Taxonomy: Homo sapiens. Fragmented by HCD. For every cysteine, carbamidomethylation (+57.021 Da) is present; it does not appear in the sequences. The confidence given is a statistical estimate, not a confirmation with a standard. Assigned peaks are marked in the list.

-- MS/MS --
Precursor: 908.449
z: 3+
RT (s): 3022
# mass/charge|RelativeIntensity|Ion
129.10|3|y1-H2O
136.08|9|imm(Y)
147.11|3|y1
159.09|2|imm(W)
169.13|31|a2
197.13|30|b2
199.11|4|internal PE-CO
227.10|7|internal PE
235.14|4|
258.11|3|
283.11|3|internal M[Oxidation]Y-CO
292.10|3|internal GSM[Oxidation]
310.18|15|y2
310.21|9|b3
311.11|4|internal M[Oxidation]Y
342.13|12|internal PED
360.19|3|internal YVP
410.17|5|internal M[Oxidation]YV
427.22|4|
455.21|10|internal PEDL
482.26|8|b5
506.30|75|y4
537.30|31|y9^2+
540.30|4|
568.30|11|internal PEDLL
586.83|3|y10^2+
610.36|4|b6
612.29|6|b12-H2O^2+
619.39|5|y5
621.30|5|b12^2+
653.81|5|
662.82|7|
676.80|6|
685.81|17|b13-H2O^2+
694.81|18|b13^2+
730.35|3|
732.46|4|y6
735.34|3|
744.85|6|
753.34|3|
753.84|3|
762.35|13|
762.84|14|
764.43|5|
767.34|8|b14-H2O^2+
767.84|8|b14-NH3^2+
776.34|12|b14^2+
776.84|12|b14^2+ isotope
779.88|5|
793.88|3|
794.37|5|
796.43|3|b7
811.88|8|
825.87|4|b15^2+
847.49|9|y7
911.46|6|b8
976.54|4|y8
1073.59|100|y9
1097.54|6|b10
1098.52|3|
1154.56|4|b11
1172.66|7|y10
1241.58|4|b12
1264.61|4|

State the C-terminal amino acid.
Lysine [K].

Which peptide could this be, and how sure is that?
PVLGDKWDGEGSM[Oxidation]YVPEDLLPVYK (99%)